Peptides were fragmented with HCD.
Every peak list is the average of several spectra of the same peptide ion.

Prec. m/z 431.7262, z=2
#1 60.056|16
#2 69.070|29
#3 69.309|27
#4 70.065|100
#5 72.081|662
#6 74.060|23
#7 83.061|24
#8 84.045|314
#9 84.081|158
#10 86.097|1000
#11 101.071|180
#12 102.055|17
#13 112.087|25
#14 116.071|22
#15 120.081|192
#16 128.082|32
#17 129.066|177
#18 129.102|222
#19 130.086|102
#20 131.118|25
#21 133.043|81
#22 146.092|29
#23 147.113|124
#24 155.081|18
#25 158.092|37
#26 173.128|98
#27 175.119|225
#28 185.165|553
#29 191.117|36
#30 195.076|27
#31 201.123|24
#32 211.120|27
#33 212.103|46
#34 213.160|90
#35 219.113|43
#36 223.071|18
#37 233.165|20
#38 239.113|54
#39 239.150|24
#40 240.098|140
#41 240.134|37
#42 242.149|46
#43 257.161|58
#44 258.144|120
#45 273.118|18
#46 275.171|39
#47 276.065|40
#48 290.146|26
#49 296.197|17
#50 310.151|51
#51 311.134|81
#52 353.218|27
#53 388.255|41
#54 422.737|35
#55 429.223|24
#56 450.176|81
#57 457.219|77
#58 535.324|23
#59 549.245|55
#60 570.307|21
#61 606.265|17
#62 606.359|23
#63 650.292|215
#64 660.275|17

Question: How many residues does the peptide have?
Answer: Its length is 7 residues.

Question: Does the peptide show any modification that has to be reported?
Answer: Yes. On the peptide: carbamidomethylation on C5.

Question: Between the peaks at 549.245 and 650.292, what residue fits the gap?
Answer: For a gap of 101.047, the match is threonine (T), with residue mass 101.048.

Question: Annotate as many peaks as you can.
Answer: 175.119: y1 +R | 290.146: y2 +D | 450.176: y3 +C(cam) | 549.245: y4 +V | 650.292: y5 +T | 213.160: b2 +VI | 158.092: y1-NH3 | 273.118: y2-NH3 | 296.197: b3-H2O | 185.165: a2 | 173.128: internal-TV-CO | 201.123: internal-TV | 276.065: internal-C(cam)D | 72.081: immonium V | 74.060: immonium T | 86.097: immonium L/I | 112.087: immonium R-NH3 | 133.043: immonium C(cam)

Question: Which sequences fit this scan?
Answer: VITVC(cam)DR
Certainty: 95%
Next best: none

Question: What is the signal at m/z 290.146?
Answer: The identity of the m/z 290.146 peak is y2: the last 2 residues (DR), charge 1+.

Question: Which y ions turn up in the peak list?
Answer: y1, y2, y3, y4 and y5.

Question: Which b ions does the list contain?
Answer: b2.